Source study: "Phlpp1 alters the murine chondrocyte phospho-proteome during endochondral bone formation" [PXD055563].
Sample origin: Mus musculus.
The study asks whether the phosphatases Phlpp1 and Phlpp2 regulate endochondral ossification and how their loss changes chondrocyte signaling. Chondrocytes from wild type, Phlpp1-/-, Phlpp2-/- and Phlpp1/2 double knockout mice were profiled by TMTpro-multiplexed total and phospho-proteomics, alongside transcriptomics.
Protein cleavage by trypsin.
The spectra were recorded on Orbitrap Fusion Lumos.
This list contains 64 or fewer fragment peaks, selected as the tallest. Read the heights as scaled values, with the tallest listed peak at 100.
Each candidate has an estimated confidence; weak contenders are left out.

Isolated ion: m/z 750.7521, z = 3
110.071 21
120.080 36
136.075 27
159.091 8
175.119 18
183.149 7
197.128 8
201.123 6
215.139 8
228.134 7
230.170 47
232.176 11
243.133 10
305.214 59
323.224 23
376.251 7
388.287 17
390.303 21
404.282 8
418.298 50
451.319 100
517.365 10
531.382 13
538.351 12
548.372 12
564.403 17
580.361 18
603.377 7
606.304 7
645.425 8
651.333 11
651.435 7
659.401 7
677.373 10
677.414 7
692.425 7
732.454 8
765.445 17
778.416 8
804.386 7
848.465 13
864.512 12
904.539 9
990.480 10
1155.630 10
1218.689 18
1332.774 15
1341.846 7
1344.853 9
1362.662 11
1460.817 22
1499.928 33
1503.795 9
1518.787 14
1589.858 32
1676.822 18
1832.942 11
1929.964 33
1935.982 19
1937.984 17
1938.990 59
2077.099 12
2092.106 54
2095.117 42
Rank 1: unassigned